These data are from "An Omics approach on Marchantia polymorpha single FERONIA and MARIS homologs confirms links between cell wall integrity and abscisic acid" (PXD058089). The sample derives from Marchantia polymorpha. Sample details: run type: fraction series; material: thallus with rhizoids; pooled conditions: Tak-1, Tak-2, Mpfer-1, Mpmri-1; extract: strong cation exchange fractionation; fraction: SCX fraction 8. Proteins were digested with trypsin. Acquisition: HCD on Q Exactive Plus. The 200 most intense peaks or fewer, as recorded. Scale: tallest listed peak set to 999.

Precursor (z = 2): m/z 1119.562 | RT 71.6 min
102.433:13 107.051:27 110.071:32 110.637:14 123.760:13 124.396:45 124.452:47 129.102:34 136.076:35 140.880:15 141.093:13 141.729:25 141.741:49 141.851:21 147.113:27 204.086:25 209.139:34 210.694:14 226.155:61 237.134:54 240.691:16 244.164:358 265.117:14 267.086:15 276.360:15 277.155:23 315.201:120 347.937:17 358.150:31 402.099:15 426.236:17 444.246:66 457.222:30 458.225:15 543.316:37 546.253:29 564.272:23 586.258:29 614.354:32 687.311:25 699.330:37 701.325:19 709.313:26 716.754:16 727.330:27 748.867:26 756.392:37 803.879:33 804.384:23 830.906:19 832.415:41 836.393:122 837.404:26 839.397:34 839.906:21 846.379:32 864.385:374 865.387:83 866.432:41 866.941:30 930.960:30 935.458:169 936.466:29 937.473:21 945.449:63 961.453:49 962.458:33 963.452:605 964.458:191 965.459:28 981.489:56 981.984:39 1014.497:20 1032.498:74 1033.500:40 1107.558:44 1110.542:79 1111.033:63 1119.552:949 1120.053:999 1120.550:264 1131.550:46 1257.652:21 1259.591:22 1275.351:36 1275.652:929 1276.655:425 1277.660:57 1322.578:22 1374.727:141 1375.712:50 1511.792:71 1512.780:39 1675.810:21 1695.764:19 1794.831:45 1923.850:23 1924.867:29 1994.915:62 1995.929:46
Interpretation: LYTEGYHVPAGATYTAVEAPK
Posterior probability: 0.99
Modified residues: none | Formula: C103H152N24O32 | Monoisotopic mass: 2237.1004 Da | Protein: NADH dehydrogenase [ubiquinone] iron-sulfur protein 2 (AXG93_3036s1170, A0A176W783) | Protein positions: 389-409 | Organism: Marchantia polymorpha | Neutral mass: 2237.109 Da | Order not fixed by the main ion series: L1-Y2, P9-A10, G11-A12, T13-T15
Peaks accounted for: 110.071 = immonium H, 129.102 = y1-H2O, 136.076 = immonium Y, 147.113 = y1, 209.139 = int(HV-CO), 226.155 = y2-H2O, 237.134 = int(HV), 244.164 = y2, 265.117 = int(YT), 277.155 = b2, 315.201 = y3, 358.150 = int(GYH), 426.236 = y4-H2O, 444.246 = y4, 457.222 = int(GYHV), 458.225 = int(GYHV) 13C, 543.316 = y5, 546.253 = b5-H2O, 564.272 = b5, 614.354 = y6, 699.330 = a6, 709.313 = b6-H2O, 727.330 = b6, 756.392 = y15²⁺, 803.879 = b15-H2O²⁺, 804.384 = b15-H2O²⁺ 13C, 836.393 = a7, 839.397 = b16-H2O²⁺, 839.906 = b16-H2O²⁺ 13C, 846.379 = b7-H2O, 864.385 = b7, 865.387 = b7 13C, 866.432 = y17²⁺, 866.941 = y17²⁺ 13C, 930.960 = y18²⁺, 935.458 = a8, 936.466 = a8 13C, 937.473 = a8 13C2, 945.449 = b8-H2O, 963.452 = b8, 964.458 = b8 13C, 965.459 = b8 13C2, 981.489 = y19²⁺, 981.984 = y19²⁺ 13C, 1107.558 = y11, 1110.542 = parent-H2O²⁺, 1119.552 = parent²⁺, 1120.053 = parent²⁺ 13C, 1120.550 = parent²⁺ 13C2, 1131.550 = b10, 1257.652 = y13-H2O, 1259.591 = b12, 1275.652 = y13, 1276.655 = y13 13C, 1277.660 = y13 13C2, 1374.727 = y14, 1511.792 = y15, 1994.915 = b19, 1995.929 = b19 13C